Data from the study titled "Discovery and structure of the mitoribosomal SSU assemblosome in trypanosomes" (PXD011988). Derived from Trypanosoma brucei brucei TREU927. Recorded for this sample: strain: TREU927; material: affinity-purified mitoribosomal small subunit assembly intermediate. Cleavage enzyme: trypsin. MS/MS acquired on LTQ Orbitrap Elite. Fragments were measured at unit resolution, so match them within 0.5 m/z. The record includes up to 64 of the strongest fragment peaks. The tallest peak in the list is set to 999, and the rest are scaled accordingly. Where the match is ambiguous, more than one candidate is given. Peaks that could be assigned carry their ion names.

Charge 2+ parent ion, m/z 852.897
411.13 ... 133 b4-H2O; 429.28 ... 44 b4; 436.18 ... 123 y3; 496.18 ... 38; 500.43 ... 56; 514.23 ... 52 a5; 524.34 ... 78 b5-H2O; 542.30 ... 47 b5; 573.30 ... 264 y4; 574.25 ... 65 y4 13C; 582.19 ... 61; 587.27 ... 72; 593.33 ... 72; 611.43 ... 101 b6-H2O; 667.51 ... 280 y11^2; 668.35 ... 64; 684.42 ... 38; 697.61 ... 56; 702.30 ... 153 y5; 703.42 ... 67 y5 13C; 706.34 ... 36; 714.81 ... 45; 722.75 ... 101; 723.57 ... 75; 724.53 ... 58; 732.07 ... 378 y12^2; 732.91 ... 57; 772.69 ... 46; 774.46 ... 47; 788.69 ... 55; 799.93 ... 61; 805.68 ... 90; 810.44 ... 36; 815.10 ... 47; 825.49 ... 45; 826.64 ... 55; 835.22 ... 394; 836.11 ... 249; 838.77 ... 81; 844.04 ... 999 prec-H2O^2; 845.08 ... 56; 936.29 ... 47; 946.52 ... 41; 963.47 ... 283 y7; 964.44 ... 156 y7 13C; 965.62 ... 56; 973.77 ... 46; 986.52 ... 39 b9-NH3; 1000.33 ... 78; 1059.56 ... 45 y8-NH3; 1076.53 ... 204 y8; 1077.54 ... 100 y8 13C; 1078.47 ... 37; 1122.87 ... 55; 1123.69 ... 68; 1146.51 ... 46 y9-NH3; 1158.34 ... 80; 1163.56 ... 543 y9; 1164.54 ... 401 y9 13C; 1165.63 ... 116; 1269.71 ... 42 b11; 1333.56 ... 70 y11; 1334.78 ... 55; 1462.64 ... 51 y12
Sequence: EIEGLSLNFEHC(+57.02)EK
Probability: 99%
Other candidates: none found
Calculated mass: 1703.7825 Da
Explained intensity: 63%
Bonds covered: 9 of 13
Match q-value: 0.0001
Protein: 3-hydroxyacyl-CoA dehydrogenase C-terminal domain-containing protein (Tb10.70.3190, Q38BJ2)
Organism: Trypanosoma brucei
Neutral mass: 1703.779 Da
Residues whose order the peaks leave open: E1-I2, N8-F9, C12-K14